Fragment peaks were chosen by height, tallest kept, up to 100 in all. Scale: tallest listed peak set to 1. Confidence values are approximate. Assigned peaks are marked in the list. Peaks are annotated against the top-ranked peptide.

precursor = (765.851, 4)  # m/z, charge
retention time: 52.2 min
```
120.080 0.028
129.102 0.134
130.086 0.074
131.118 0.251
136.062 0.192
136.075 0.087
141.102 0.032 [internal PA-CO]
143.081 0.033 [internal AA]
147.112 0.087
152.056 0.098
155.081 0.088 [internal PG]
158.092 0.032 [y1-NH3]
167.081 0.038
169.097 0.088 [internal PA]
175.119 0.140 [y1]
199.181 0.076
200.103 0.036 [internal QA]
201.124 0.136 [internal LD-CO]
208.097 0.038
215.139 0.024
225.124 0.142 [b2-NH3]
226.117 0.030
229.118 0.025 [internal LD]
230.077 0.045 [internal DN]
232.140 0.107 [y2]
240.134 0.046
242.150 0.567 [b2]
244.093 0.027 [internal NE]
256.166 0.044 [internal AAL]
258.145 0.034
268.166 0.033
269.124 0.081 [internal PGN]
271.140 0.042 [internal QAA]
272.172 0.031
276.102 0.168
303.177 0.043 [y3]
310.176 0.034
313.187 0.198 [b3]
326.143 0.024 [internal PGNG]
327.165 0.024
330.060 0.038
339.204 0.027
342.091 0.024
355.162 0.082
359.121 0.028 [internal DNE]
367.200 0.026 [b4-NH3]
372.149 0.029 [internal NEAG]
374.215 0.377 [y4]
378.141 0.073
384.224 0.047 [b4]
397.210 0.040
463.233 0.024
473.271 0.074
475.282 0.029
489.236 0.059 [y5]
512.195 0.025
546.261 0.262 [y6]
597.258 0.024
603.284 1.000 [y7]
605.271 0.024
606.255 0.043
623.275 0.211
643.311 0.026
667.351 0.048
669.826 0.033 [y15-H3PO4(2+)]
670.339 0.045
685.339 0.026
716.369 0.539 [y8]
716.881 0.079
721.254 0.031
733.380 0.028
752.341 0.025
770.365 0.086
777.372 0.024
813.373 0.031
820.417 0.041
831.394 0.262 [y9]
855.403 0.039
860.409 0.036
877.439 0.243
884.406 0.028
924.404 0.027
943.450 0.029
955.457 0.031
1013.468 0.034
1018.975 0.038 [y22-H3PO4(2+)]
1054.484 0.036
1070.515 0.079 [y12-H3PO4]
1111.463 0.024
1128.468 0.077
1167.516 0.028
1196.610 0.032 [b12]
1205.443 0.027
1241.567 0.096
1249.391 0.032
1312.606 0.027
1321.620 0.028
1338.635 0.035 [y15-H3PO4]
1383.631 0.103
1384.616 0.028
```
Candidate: LQAALDNEAGGRPAMEPGNGS[+79.9663]LDLGGDAAGR (confidence 99%)
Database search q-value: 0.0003
Precursor neutral mass: 3059.375 Da

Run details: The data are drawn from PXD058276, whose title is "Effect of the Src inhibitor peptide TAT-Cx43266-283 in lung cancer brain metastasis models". The sample analysed here came from Mus musculus. Recorded for this sample: extract: phosphopeptides (titanium dioxide enrichment). Proteolytic enzyme: trypsin. What were the spectra measured on? Q Exactive.